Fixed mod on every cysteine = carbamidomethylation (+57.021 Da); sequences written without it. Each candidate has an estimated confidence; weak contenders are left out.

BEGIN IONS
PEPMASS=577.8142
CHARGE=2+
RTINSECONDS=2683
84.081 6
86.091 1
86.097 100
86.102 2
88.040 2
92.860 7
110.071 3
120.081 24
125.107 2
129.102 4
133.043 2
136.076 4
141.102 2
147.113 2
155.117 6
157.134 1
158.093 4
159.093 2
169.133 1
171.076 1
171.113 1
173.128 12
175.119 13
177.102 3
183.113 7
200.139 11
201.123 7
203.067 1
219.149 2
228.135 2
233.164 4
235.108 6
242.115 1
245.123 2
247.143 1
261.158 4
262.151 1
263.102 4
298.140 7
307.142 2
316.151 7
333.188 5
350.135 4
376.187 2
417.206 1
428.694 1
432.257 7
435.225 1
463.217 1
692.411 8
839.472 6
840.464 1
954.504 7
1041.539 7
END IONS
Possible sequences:
* LSDFLFVASR, 99%
Modifications: none
Calculated mass: 1153.6132 Da
Precursor error: +0.6 ppm
Share of listed intensity explained: 79%
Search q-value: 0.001
From protein: Corrinoid adenosyltransferase (LMG27198_07670, A0A9W6LQP5)
Position in protein: 168-177
Neutral mass: 1153.614 Da
Order not shown by the fragments: L5-F6
Fragment matches:
mz,ion
86.097,imm(L/I)
88.040,imm(D)
120.081,imm(F)
158.093,y1-NH3+
171.113,int VA
173.128,a2+
175.119,y1+
183.113,b2-H2O+
201.123,b2+
203.067,int SD
219.149,int FV-CO
233.164,int FL-CO
235.108,int DF-CO
245.123,y2-NH3+
247.143,int FV
261.158,int FL
262.151,y2+
263.102,int DF
298.140,b3-H2O+
316.151,b3+
333.188,y3+
350.135,int SDF
376.187,int DFL
432.257,y4+
435.225,a4+
463.217,b4+
692.411,y6+
839.472,y7+
954.504,y8+
1041.539,y9+

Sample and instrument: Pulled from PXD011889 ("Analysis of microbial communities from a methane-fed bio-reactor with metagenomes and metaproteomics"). Experimental condition: organism: bioreactor microbial community (Methylocystis, Pseudoxanthomonas, Meiothermus); treatment: methane with selenate as electron acceptor. Protease: trypsin. Fragmentation by HCD; spectra measured on Q Exactive Plus.